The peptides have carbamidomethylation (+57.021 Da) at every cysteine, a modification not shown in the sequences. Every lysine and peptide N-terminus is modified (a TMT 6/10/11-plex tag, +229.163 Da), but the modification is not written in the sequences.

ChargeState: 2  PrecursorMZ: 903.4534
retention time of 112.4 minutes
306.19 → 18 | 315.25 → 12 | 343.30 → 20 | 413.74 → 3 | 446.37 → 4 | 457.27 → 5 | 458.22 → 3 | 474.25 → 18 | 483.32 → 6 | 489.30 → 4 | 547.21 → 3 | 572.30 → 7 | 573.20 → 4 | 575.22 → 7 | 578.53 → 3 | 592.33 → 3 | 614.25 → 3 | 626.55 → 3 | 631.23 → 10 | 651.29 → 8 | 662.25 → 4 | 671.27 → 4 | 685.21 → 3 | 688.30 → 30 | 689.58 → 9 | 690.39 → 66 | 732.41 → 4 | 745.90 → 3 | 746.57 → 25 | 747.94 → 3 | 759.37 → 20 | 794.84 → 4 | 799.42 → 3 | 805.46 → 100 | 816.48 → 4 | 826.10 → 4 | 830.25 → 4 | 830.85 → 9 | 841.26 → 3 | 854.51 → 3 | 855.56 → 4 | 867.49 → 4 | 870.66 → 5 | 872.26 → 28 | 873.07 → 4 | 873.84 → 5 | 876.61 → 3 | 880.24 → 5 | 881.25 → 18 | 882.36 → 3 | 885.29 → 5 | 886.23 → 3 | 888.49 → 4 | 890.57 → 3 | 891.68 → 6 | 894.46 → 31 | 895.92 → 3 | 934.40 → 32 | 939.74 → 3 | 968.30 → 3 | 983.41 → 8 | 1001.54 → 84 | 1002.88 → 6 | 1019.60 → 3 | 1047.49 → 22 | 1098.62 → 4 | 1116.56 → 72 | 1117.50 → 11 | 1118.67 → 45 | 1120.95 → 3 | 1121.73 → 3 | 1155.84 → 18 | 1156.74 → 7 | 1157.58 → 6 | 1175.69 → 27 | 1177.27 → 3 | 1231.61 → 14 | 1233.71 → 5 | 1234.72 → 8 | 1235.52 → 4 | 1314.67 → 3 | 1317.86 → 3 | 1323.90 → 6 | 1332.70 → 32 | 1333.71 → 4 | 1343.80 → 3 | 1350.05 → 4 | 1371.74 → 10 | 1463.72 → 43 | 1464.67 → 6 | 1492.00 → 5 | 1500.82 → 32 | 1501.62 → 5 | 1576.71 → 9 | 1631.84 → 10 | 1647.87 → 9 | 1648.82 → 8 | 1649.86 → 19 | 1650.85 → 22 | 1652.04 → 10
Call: LMTDDELAGPVEMR
Certainty: 99%
Molecular formula: C73[13C]4H129N18[15N]O26S2
Error: +1.1 ppm
Intensity explained: 66%
Bonds covered: 12 of 13
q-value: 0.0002
Organism: Paratrimastix pyriformis
Precursor neutral mass: 1804.892 Da
Peak annotations: y2 (306.19); a1 (315.25); b1 (343.30); a2 (446.37); b2 (474.25); y5-NH3 (614.25); y5 (631.23); y6-NH3 (671.27); y6 (688.30); b4 (690.39); y13++ (732.41); y7 (759.37); b5 (805.46); y8-H2O (854.51); y8-NH3 (855.56); parent-H2O++ (894.46); b6 (934.40); y9 (1001.54); a7 (1019.60); b7 (1047.49); y10-H2O (1098.62); y10 (1116.56); y10 iso1 (1117.50); b8 (1118.67); b9 (1175.69); y11 (1231.61); y12-H2O (1314.67); y12 (1332.70); y12 iso1 (1333.71); b11 (1371.74); y13 (1463.72); y13 iso1 (1464.67); b12 (1500.82); b12 iso1 (1501.62); b13 (1631.84)

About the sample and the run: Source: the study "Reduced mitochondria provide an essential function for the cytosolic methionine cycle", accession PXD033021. The sample is from Paratrimastix pyriformis. Sample conditions: material: cells; tmt channels: differential centrifugation subcellular fractions (LOPIT). Protein digestion was performed with trypsin. Fragment spectra were generated by CID and measured on Orbitrap Fusion. The fragment scans are low resolution (about ±0.5 m/z).